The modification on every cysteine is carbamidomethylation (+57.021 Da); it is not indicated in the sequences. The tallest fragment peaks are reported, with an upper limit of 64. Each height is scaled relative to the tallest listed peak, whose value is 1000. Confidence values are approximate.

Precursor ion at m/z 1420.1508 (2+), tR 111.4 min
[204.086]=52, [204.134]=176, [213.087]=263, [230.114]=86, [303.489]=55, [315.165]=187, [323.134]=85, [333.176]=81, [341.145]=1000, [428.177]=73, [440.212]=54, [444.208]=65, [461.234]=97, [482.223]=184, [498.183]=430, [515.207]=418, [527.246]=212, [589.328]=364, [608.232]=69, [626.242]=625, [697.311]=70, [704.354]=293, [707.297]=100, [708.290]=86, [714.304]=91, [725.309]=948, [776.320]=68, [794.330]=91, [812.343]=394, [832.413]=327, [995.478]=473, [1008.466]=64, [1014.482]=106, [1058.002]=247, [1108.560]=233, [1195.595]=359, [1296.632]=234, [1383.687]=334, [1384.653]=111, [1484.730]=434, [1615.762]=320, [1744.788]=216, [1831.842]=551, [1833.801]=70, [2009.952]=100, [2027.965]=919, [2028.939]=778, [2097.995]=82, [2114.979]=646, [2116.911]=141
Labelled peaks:
ion	m/z
y2	204.134
y3	333.176
y4	461.234
y5	589.328
y6	704.354
y7	832.413
y8	995.478
y9	1108.560
y10	1195.595
y11	1296.632
y12	1383.687
y13	1484.730
y14	1615.762
y15	1744.788
y16	1831.842
y18	2027.965
y18^2+	1014.482
y19	2114.979
y19^2+	1058.002
b5	498.183
b6	626.242
b7	725.309
b8	812.343
b10	1008.466
y3-H2O	315.165
y4-NH3	444.208
y18-H2O	2009.952
b6-H2O	608.232
b7-H2O	707.297
b7-NH3	708.290
b8-H2O	794.330
a7	697.311
internal PD	213.087
internal PDQ	341.145
internal SPDQ	428.177
internal PDQV	440.212
internal PDQVS	527.246
Match: (pyro)-QSSPDQVSPVSEMTSTSLYQDKQEGK 99%
PTMs: cyclisation to pyroglutamate on the N-terminus
Theoretical neutral mass: 2838.2865 Da
Precursor mass error: +0.2 ppm
Intensity explained: 84%
Bond coverage: 19 of 25
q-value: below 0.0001
Neutral mass: 2838.287 Da
Order taken from the database: Q1-D5, P9-V10, G25-K26

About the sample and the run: Species in the dataset: Macaca mulatta and Rattus norvegicus. Sample details: material: dorsolateral prefrontal cortex; time: 28.6 years of age; age group: aged; extract: heat-stable fraction, total lysate (unenriched). Enzyme used for proteolysis: trypsin. What were the spectra measured on? Q Exactive.